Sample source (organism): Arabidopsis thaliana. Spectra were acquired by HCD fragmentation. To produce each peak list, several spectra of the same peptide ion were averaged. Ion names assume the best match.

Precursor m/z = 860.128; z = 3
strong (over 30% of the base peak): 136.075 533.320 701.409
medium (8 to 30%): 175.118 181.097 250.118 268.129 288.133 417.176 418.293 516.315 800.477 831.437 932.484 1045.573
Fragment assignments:
m/z 136.075: Y immonium
m/z 175.118: y(1)
m/z 288.133: int. TW
m/z 417.176: int. TWE
m/z 418.293: b(1)
m/z 516.315: y(4)
m/z 533.320: b(2)
m/z 701.409: b(4)
m/z 800.477: b(5)
m/z 831.437: y(6)
m/z 932.484: y(7)
m/z 1045.573: y(8)
Assignment: [+304.2054]-LDPAVYGDPTSLITWEIVER
Conf.: probable, 90%
Mods: an iTRAQ 8-plex tag on the N-terminus | Molecular formula: C111[13C]7H184N27[15N]O36 | Explained intensity: 90% | Backbone bonds with an ion: 9 of 19 | Protein match: Lipoxygenase 2, chloroplastic (LOX2, P38418) | Protein positions: 425-444 | Order not shown by the fragments: P3-A4, Y6-L12, W15-E16, I17-E19